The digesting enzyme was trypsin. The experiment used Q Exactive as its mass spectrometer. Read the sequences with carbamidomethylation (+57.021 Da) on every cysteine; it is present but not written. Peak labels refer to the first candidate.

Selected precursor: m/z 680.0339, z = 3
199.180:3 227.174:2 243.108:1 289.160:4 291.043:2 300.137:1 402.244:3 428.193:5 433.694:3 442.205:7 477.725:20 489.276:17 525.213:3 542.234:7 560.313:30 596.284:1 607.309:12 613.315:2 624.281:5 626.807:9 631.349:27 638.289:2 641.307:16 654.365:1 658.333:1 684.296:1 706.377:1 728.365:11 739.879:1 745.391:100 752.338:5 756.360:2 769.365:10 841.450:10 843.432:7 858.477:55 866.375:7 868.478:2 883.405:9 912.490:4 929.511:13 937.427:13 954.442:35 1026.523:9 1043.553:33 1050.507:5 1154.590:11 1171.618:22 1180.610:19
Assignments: 289.160 = y3; 402.244 = y4; 489.276 = y5; 560.313 = y6; 631.349 = y7; 745.391 = y8; 858.477 = y9; 929.511 = y10; 1043.553 = y11; 1171.618 = y12; 227.174 = b2; 654.365 = b6; 1180.610 = b11; 728.365 = y8-NH3; 841.450 = y9-NH3; 912.490 = y10-NH3; 1026.523 = y11-NH3; 1154.590 = y12-NH3; 199.180 = a2; 243.108 = internal QN; 300.137 = internal PAM; 428.193 = internal PAMQ; 542.234 = internal PAMQN; 641.307 = internal PAMQNV
Top candidate: LLPAMQNVQNALNAASLGGR
Confidence: secure
Mods: none | Elemental formula: C86H148N28O27S | Calculated mass: 2037.0789 Da | Precursor error: +0.5 ppm | Matched intensity: 71% | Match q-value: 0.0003 | Neutral mass: 2037.080 Da